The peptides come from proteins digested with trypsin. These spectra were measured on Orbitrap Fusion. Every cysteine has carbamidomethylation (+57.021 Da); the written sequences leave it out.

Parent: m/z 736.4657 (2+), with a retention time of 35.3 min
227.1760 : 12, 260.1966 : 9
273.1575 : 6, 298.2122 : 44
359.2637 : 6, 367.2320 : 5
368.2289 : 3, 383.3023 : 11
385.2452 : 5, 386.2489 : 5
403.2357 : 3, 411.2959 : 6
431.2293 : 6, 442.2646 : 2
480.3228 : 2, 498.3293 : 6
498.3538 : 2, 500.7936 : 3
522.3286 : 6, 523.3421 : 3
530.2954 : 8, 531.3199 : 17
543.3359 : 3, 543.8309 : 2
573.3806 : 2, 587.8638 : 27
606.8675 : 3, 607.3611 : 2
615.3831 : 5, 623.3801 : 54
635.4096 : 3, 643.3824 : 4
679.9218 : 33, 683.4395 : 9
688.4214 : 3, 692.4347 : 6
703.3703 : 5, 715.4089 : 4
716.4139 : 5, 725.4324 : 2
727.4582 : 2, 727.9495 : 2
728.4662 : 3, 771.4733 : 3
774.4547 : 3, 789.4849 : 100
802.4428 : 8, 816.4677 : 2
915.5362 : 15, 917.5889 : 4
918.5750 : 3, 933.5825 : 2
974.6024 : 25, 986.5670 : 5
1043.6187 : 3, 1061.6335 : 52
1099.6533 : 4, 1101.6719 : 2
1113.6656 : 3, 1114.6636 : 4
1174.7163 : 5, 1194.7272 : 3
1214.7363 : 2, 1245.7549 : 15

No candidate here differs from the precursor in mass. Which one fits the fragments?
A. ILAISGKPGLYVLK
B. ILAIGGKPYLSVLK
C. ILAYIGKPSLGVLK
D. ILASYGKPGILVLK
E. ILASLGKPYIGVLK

A, peptide ILAISGKPGLYVLK. Matched b and y ions per candidate: 22 for A, 14 for B, 11 for C, 13 for D and 18 for E.

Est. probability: 0.99
Peak identities:
- 789.4849: y7
- 623.3801: y12^2+
- 1061.6335: y10
- 298.2122: b3
- 679.9218: y13^2+
- 587.8638: y11^2+
- 974.6024: y9
- 531.3199: y10^2+
- 1245.7549: y12
- 227.1760: b2
- 383.3023: a4
- 260.1966: y2
- 683.4395: b7
- 530.2954: internal PGLYV
- 692.4347: y6
- 273.1575: internal SGK
- 359.2637: y3
- 411.2959: b4
- 431.2293: internal PGLY
- 498.3293: b5
- 522.3286: y4
- 1174.7163: y11
- 385.2452: internal LAIS
- 643.3824: internal PGLYVL
- 917.5889: y8
- 1114.6636: b11 13C
- 606.8675: b12^2+
- 1113.6656: b11
- 1043.6187: y10-18
- 635.4096: y5
- 1194.7272: b12-18
- 727.4582: parent-18^2+
- 480.3228: b5-18
- 727.9495: parent-17^2+
- 933.5825: b10-17